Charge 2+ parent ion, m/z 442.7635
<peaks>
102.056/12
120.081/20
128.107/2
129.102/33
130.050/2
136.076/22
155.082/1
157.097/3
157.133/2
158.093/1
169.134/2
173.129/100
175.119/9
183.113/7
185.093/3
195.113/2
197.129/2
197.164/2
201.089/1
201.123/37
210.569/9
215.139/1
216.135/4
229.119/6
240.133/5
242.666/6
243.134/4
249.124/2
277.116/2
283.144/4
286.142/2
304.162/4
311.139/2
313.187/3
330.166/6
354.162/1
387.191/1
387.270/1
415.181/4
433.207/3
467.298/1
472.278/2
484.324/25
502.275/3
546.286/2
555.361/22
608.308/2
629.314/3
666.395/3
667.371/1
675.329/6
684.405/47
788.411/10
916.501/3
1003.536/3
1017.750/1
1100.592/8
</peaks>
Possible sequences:
* SLEAPVLR | almost certain
Modifications: none; Molecular formula: C39H69N11O12; Matched intensity: 61%; Backbone bonds with an ion: 5 of 7; Measured neutral mass: 883.512 Da; Residues the ladder does not order: S1-L2, V6-L7
Interpreted peaks: a2 (173.13) | y6 (684.41) | b2 (201.12) | y4 (484.32) | y5 (555.36) | E immonium (102.06) | y1 (175.12) | b2-H2O (183.11) | b3 (330.17) | y4 2+ (242.67) | internal-LE (243.13) | y6-H2O (666.40) | internal-PV (197.13) | internal-PV-CO (169.13) | y1-NH3 (158.09) | y3 (387.27) | internal-LE-CO (215.14) | internal-EA (201.09) | y4-NH3 (467.30) | y6-NH3 (667.37)

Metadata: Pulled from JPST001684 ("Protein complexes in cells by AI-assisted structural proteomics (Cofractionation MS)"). Sample organism: Bacillus subtilis subsp. subtilis str. 168. The sample: strain: 168. Protein cleavage by trypsin. Mass spectrometer: Q Exactive.